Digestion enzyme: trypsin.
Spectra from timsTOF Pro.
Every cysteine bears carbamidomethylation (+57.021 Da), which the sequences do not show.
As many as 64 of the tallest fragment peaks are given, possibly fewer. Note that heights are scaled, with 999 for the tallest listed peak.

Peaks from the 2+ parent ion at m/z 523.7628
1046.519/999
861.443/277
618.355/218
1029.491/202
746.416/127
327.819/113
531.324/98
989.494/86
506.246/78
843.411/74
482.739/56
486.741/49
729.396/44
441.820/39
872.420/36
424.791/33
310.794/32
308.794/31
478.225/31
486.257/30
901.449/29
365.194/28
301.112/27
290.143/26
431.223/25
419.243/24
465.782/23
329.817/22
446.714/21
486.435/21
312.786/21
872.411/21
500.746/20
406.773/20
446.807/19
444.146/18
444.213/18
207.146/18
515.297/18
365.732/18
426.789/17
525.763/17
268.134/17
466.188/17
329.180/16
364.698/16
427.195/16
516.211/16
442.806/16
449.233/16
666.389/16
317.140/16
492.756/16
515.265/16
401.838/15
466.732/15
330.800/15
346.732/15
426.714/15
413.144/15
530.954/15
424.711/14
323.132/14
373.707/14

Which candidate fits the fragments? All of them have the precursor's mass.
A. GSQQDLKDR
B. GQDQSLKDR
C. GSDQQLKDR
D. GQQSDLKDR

GQDQSLKDR, candidate B. Count the b and y ions that match: 5 for A, 11 for B, 5 for C and 7 for D.

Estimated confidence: 99%
Matched peaks: 290.143 = y2 +DR; 531.324 = y4 +LK; 618.355 = y5 +S; 746.416 = y6 +Q; 373.707 = y6(2+); 861.443 = y7 +D; 431.223 = y7(2+); 989.494 = y8 +Q; 301.112 = b3 +GQD; 516.211 = b5 +QS; 872.411 = b8 +LKD; 729.396 = y6-NH3; 365.194 = y6-NH3(2+); 486.257 = y8-H2O(2+); 486.741 = y8-NH3(2+); 1046.519 = precursor; 329.180 = int. QSL